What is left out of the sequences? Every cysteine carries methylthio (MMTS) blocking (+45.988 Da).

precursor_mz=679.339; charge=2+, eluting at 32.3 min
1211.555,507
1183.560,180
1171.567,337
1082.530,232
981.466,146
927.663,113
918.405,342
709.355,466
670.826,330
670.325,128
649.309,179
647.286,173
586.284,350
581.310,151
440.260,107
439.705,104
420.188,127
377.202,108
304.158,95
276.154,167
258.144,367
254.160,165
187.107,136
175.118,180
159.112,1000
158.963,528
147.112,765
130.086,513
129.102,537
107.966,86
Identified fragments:
  147.11 y1 +K
  276.15 y2 +E
  377.20 y3 +T
  649.31 y6 +ASN
  918.41 y9 +PGD
  1171.57 y11 +PR
  586.28 y11++
  187.11 b2 +SV
  440.26 b4 +PR
  709.36 b7 +PGD
  981.47 b10 +ASN
  1082.53 b11 +T
  1211.56 b12 +E
  129.10 y1-H2O
  130.09 y1-NH3
  258.14 y2-H2O
  159.11 a2
  1183.56 a12
  670.33 parent-H2O++
  670.83 parent-NH3++
  254.16 int(PR)
Match: SVPRPGDASNTEK 99%
Modified residues: none
Molecular formula: C55H92N18O22
Share of listed intensity explained: 82%
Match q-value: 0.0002
Protein: Ribulose-phosphate 3-epimerase (RPE1, P46969)
Location: 59-71
Precursor neutral mass: 1356.663 Da
Stretches of unproven order: S1-V2, P3-R4, P5-D7, A8-N10

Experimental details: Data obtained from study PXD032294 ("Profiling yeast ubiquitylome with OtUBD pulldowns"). The sample was taken from Saccharomyces cerevisiae. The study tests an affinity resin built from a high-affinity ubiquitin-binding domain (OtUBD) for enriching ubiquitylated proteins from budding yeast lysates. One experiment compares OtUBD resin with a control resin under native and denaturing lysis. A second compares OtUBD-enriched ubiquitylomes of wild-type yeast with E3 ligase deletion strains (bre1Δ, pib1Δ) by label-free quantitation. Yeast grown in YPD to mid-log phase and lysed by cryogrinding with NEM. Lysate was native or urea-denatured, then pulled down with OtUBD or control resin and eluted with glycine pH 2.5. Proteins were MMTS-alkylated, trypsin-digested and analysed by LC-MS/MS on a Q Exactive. Experimental condition: material: whole cell lysate, affinity pulldown eluate; medium: YPD; time: mid-exponential phase. Peptides were produced with trypsin as the protease. Acquired on Q Exactive.